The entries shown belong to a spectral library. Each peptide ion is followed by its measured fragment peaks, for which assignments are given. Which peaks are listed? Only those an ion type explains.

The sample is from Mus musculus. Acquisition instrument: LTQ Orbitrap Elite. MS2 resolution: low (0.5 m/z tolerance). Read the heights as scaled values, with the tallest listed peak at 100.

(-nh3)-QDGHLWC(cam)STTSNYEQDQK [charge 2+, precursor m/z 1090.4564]
> 393.1[30] a4
> 420.9[38] b4
> 534.3[37] b5
> 647.5[19] y5
> 692.4[14] a6
> 702.5[18] b6-H2O
> 720.3[39] b6
> 880.5[42] b7 or y14^2
> 939.3[12] a8
> 977.7[32] y16^2
> 1011.4[40] y8
> 1050.5[22] b9-H2O
> 1112.6[28] y9
> 1300.8[37] y11
> 1301.8[25] y11 isotope
> 1370.8[14] b12
> 1443.7[13] y12-NH3
> 1460.6[96] y12
> 1461.6[33] y12 isotope
> 1533.7[14] b13
> 1646.7[94] y13
> 1647.8[26] y13 isotope
> 1759.8[45] y14
> 1905.7[100] b16
Confidence in the match: confident

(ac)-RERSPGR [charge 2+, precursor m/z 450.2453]
> 158.1[12] y1-NH3
> 175.0[100] y1
> 416.3[88] y4
> 441.1[9] parent-H2O^2
Confidence in the match: probable